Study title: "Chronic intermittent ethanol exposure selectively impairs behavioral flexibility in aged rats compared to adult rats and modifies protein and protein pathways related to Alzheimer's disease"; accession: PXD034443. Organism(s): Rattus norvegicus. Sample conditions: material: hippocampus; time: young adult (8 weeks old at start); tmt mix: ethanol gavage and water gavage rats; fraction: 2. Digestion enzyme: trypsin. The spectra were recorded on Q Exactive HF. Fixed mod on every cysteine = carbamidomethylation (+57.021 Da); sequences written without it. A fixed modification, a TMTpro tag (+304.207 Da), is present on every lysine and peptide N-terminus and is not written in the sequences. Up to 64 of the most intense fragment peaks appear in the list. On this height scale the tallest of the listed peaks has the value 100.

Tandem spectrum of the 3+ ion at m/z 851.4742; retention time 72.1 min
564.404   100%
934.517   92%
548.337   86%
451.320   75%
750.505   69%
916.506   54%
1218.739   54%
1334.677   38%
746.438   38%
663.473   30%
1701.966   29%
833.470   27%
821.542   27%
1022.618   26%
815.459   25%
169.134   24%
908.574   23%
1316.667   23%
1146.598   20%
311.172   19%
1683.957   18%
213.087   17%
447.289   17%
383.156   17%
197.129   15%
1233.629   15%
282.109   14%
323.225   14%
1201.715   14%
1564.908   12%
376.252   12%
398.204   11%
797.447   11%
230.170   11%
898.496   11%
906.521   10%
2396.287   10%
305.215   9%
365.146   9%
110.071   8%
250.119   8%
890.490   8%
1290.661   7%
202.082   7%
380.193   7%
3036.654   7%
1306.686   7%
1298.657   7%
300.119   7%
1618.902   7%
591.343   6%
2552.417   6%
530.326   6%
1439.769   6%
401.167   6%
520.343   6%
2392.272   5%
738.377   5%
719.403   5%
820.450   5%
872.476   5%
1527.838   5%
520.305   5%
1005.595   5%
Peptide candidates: {"AATPTSTPDSTPVNSASVLK": "99%"}
Modified residues: only the fixed ones; Formula: C98[13C]14H188N24[15N]4O38; Monoisotopic mass: 2551.3990 Da; Mass error: +0.7 ppm; Intensity explained: 81%; Stretches of unproven order: P4-T5, P8-D9, P12-V13
Peak annotations: 451.320 = y1 | 564.404 = y2 | 663.473 = y3 | 750.505 = y4 | 821.542 = y5 | 908.574 = y6 | 1022.618 = y7 | 1218.739 = y9 | 1618.902 = y13 | 376.252 = b1 | 447.289 = b2 | 548.337 = b3 | 746.438 = b5 | 833.470 = b6 | 934.517 = b7 | 1146.598 = b9 | 1233.629 = b10 | 1334.677 = b11 | 1005.595 = y7-NH3 | 1201.715 = y9-NH3 | 530.326 = b3-H2O | 815.459 = b6-H2O | 916.506 = b7-H2O | 1316.667 = b11-H2O | 520.343 = a3 | 906.521 = a7 | 1306.686 = a11 | 2552.417 = precursor | 169.134 = internal-PV-CO | 197.129 = internal-PV | 202.082 = internal-NS | 213.087 = internal-PD | 282.109 = internal-PDS-H2O | 300.119 = internal-PDS | 311.172 = internal-PVN | 398.204 = internal-PVNS | 401.167 = internal-STPD | 305.215 = tag ion